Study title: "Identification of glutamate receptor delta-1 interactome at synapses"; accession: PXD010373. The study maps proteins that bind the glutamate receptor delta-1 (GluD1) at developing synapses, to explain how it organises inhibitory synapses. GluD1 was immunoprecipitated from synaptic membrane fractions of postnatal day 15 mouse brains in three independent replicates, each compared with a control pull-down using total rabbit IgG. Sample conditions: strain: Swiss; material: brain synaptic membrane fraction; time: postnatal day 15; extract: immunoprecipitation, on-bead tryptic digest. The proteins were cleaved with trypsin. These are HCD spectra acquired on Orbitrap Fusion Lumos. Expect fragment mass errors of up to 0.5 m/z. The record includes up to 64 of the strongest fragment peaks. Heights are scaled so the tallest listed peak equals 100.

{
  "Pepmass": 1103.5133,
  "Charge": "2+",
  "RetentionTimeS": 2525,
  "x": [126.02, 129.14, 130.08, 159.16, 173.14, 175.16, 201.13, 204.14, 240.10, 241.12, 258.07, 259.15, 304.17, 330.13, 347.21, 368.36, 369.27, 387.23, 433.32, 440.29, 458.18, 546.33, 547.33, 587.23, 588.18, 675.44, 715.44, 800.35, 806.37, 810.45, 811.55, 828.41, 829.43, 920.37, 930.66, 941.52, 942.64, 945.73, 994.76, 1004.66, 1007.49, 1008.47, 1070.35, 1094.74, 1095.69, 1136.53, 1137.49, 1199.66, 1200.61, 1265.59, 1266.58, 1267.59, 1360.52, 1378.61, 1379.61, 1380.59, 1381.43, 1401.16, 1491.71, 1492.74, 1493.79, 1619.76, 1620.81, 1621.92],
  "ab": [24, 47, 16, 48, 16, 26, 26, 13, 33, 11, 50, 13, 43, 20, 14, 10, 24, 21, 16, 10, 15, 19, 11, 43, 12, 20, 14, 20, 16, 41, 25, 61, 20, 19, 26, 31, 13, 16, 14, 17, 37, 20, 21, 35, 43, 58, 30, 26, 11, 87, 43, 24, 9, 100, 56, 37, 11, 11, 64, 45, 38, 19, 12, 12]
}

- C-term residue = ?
  Arginine (R)

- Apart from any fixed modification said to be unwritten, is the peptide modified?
  None to report.

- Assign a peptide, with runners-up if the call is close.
  AEEQEKLLEESNMELEER (confidence 0.99)

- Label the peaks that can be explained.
    175.16 y1+
  304.17 y2+
  433.32 y3+
  546.33 y4+
  675.44 y5+
  806.37 y6+
  920.37 y7+
  1007.49 y8+
  1136.53 y9+
  1265.59 y10+
  1378.61 y11+
  1491.71 y12+
  1619.76 y13+
  201.13 b2+
  330.13 b3+
  458.18 b4+
  587.23 b5+
  715.44 b6+
  828.41 b7+
  941.52 b8+
  1199.66 b10+
  440.29 b4-H2O+
  173.14 a2+
  800.35 a7+
  810.45 b7-H2O+ or y13++
  1094.74 precursor-H2O++
  588.18 b5+ M+1
  829.43 b7+ M+1
  942.64 b8+ M+1
  1008.47 y8+ M+1
  1137.49 y9+ M+1
  1200.61 b10+ M+1
  1266.58 y10+ M+1
  1379.61 y11+ M+1
  1492.74 y12+ M+1
  1620.81 y13+ M+1

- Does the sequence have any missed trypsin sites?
  No cut occurred after K6, so the count is 1.

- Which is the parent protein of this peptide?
  Kinesin-like protein KIF3A (Kif3a, P28741), residues 492 to 509.

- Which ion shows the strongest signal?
  That peak, m/z 1378.61, is y11+: the last 11 residues (LEESNMELEER), charge 1+.

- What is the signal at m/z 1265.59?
  m/z 1265.59 corresponds to y10+, i.e. the last 10 residues (EESNMELEER), charge 1+.